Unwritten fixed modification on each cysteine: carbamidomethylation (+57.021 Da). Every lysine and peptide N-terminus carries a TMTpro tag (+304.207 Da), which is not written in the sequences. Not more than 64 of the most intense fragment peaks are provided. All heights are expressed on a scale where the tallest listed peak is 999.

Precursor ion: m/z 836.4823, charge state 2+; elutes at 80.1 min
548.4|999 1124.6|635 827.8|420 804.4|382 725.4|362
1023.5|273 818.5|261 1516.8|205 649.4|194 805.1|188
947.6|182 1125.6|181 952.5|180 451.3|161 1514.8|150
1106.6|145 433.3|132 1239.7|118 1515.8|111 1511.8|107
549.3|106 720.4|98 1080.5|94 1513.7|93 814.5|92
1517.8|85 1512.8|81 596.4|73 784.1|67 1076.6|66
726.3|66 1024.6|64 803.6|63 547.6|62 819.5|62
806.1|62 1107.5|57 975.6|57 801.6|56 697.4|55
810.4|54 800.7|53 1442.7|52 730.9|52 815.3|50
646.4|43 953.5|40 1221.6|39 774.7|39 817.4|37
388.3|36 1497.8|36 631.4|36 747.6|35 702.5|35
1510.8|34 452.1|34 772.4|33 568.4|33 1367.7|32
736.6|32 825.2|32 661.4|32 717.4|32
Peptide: QYEINATPK
Confidence: secure
Runners-up: none close
Modifications: only the fixed ones | Calculated monoisotopic mass: 1670.9489 Da | Bonds covered: 7 of 8 | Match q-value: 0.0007 | Protein match: Formin-binding protein 4 (FNBP4, Q8N3X1) | Location: 591-599 | Measured neutral mass: 1670.950 Da | Stretches of unproven order: I4-N5
Peak annotations: 433.3 is b1 | 451.3 is y1 | 548.4 is y2 | 549.3 is y2 iso1 | 568.4 is a2 | 596.4 is b2 | 631.4 is y3-H2O | 649.4 is y3 | 697.4 is a3 | 702.5 is y4-H2O | 720.4 is y4 | 725.4 is b3 | 726.3 is b3 iso1 | 817.4 is y5-NH3 | 827.8 is precursor-H2O²⁺ | 947.6 is y6 | 952.5 is b5 | 953.5 is b5 iso1 | 1023.5 is b6 | 1024.6 is b6 iso1 | 1076.6 is y7 | 1106.6 is b7-H2O | 1124.6 is b7 | 1125.6 is b7 iso1 | 1239.7 is y8

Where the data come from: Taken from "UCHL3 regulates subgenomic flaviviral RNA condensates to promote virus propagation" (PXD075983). The sample comes from Homo sapiens. Recorded for this sample: strain: HEK293; material: streptavidin pulldown of cell lysate; extract: biotinylated proteins (BASU proximity labelling, streptavidin enrichment); mixed conditions: ZIKV sfRNA-BoxB or control RNA motif, Zika virus or mock infection. The protease here was trypsin. Fragmentation: CID; instrument: Q Exactive HF. Fragment tolerance: 0.5 m/z.